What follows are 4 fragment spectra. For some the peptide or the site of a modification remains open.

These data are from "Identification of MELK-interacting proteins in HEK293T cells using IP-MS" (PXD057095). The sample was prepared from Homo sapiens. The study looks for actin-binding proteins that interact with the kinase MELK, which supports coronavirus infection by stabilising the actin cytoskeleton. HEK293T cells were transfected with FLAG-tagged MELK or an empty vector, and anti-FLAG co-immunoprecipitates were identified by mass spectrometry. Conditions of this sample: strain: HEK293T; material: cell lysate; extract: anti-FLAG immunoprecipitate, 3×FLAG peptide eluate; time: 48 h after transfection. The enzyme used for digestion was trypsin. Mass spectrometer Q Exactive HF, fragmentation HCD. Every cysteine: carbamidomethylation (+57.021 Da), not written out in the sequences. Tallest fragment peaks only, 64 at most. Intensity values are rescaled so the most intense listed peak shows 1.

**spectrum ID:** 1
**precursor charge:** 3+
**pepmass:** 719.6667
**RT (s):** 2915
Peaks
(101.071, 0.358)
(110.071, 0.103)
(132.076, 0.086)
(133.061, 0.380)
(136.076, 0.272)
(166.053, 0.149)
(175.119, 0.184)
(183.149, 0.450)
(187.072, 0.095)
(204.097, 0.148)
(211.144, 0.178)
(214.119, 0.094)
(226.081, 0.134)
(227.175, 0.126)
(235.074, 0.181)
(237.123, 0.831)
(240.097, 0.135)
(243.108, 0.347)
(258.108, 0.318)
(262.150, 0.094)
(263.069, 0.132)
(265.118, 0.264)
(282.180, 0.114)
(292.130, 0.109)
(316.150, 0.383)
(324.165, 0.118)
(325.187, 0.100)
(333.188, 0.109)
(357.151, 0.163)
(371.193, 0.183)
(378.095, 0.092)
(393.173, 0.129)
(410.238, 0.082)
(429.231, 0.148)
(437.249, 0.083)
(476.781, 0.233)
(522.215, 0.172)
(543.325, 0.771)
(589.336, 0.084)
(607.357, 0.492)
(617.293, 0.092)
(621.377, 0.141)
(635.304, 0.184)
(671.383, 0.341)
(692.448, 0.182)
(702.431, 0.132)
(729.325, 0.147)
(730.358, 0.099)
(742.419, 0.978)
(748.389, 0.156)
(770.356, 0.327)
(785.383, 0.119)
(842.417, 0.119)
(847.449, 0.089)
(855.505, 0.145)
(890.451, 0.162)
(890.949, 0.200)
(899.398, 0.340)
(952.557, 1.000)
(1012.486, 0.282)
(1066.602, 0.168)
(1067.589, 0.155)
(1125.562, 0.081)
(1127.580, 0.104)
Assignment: N[Deamidated]M[Oxidation]DPLNDNVATLLHQSSDR
Confidence: toss-up
Precursor neutral mass: 2155.978 Da
Peak assignments:
101.071	Q immonium
110.071	H immonium
175.119	y1
235.074	a2
263.069	b2
378.095	b3
729.325	y6
785.383	y14^2
842.417	y7
890.451	y16^2
890.949	y16^2 13C
1012.486	y18-H2O^2
1127.580	y10

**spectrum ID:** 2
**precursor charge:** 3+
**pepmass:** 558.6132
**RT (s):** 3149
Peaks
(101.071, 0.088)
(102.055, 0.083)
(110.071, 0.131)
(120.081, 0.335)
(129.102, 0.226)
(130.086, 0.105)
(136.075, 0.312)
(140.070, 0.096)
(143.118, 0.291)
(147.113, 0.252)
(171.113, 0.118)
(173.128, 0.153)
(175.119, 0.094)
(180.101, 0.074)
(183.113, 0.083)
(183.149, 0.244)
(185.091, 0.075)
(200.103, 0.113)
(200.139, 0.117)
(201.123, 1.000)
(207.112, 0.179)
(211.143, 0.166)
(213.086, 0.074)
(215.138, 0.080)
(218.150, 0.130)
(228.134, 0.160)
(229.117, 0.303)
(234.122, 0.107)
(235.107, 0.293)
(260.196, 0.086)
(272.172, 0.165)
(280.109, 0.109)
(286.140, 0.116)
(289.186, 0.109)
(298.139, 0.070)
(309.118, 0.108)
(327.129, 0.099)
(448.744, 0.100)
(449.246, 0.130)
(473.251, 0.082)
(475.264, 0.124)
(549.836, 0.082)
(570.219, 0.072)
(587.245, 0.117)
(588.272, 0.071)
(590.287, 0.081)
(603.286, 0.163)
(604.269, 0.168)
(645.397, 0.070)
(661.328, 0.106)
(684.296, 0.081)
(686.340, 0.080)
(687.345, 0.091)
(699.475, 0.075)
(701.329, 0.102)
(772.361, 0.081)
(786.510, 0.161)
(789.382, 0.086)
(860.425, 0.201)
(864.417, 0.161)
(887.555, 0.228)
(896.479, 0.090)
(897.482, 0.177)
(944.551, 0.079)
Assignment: N[Deamidated]FINNPLAQADWAAK
Confidence: toss-up
Also possible: NFIN[Deamidated]NPLAQADWAAK (long shot); NFINN[Deamidated]PLAQADWAAK (long shot)
Too few site-determining ions to place the modification firmly.
Protein: Myosin-9 (MYH9, P35579) | Location: 15-29 | Precursor neutral mass: 1672.818 Da
Peak assignments, taking the likeliest candidate:
101.071	Q immonium
120.081	F immonium
129.102	y1-H2O
130.086	y1-NH3
147.113	y1
200.139	y2-H2O
201.123	y2-NH3
218.150	y2
235.107	a2
289.186	y3
475.264	y4
587.245	b5-NH3
590.287	y5
604.269	b5
661.328	y6
684.296	b6-NH3
701.329	b6
772.361	y7-NH3
789.382	y7
860.425	y8

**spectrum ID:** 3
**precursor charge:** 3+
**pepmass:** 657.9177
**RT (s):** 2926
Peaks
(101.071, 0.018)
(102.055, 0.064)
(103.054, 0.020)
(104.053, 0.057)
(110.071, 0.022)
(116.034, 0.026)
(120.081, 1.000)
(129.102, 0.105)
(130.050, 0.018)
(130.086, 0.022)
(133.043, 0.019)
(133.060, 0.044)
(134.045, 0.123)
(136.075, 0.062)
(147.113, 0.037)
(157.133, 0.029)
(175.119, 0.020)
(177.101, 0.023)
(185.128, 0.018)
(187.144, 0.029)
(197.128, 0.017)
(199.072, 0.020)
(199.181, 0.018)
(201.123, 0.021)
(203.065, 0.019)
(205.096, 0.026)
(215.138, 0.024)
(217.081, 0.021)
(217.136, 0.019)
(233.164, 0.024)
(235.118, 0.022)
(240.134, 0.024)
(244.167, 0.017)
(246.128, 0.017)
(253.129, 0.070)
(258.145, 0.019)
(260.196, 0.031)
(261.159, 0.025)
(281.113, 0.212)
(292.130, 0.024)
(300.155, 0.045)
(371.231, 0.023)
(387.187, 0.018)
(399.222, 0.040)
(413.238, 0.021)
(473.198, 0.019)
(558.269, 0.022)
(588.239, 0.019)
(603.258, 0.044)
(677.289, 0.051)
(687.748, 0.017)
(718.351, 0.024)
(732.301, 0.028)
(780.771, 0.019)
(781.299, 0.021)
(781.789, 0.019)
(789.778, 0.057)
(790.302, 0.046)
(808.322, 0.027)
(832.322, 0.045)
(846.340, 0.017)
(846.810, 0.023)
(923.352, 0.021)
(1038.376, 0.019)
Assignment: none found
Precursor neutral mass: 1970.731 Da

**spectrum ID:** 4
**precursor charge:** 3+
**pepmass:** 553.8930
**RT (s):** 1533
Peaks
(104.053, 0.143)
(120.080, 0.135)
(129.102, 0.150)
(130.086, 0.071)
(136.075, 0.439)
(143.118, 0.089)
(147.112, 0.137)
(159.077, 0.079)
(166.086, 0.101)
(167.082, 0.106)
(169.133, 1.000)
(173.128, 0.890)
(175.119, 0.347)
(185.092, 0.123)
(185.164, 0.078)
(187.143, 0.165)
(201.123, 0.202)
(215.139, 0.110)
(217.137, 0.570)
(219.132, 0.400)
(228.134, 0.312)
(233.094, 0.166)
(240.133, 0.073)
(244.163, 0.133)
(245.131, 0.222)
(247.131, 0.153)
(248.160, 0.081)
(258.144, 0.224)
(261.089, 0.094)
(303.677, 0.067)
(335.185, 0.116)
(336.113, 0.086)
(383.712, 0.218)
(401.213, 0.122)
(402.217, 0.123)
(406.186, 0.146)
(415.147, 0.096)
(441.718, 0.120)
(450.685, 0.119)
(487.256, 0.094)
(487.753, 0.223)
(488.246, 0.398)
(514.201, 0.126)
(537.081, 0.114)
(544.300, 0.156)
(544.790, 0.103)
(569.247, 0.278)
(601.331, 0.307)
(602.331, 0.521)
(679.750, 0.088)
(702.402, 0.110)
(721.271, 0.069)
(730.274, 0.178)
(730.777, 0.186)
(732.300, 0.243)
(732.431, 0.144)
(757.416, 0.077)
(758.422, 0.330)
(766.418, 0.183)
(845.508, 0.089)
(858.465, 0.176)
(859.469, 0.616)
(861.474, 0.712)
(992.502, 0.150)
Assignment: SLTSEDSAVYYCAR with a calcium ion in place of two protons (+37.947 Da) (unlocalised)
Confidence: toss-up
Precursor neutral mass: 1658.657 Da
Peak assignments:
136.075	Y immonium
173.128	a2
175.119	y1
201.123	b2
240.133	SAV-H2O internal
258.144	SAV internal
406.186	y3
569.247	y4
679.750	y11^2
721.271	y12-H2O^2
730.274	y12^2
730.777	y12^2 13C
732.300	y5